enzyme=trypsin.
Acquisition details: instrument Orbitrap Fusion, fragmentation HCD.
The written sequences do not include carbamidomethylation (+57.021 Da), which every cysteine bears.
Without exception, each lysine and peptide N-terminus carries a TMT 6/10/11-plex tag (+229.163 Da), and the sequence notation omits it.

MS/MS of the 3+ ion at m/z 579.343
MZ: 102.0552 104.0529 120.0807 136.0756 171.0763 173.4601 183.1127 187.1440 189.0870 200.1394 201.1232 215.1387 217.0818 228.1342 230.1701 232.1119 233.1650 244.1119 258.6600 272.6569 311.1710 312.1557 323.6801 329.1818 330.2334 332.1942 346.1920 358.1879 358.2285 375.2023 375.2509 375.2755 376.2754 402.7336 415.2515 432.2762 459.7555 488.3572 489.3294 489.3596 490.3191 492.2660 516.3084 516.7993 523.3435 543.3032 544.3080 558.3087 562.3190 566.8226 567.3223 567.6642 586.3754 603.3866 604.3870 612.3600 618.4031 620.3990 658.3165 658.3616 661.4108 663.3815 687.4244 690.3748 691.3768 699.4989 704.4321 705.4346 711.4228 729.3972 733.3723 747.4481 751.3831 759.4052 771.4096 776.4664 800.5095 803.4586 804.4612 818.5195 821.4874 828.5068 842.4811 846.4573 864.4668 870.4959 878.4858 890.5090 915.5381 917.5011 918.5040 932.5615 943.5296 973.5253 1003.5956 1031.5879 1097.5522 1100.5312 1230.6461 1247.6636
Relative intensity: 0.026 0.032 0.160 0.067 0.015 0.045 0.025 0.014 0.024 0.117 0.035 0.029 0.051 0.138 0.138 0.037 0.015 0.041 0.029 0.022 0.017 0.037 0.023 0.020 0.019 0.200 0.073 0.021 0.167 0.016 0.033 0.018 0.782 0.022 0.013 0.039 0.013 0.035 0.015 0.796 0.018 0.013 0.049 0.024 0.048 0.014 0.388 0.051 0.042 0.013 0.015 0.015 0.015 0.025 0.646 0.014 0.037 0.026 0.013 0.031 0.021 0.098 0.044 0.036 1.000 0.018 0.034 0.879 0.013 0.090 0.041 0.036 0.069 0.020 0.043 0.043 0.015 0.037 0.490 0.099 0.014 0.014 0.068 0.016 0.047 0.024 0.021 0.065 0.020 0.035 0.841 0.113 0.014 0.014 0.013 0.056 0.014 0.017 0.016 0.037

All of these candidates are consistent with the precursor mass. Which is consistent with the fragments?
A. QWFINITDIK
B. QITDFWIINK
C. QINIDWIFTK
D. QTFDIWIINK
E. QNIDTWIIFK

Answer A: QWFINITDIK. The matched b and y ions number 13 for A, 3 for B, 2 for C, 3 for D and 3 for E.

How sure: 99%
Annotated peaks: immonium F = 120.0807, int(IT-CO) = 187.1440, int(TD-CO) = 189.0870, int(IN-CO) = 200.1394, int(IT) = 215.1387, int(TD) = 217.0818, int(IN) = 228.1342, whole tag = 230.1701, int(NIT-H2O) = 311.1710, int(NIT) = 329.1818, a1+ = 330.2334, b1+ = 358.2285, int(FIN) = 375.2023, y1+ = 376.2754, y2+ = 489.3596, a2+ = 516.3084, b2+ = 544.3080, y3-H2O+ = 586.3754, y3+ = 604.3870, a3+ = 663.3815, y4-H2O+ = 687.4244, b3+ = 691.3768, y4+ = 705.4346, a4+ = 776.4664, y5-H2O+ = 800.5095, b4+ = 804.4612, y5+ = 818.5195, a5+ = 890.5090, y6-NH3+ = 915.5381, b5+ = 918.5040, y6+ = 932.5615, a6+ = 1003.5956, b6+ = 1031.5879, b8-NH3+ = 1230.6461, b8+ = 1247.6636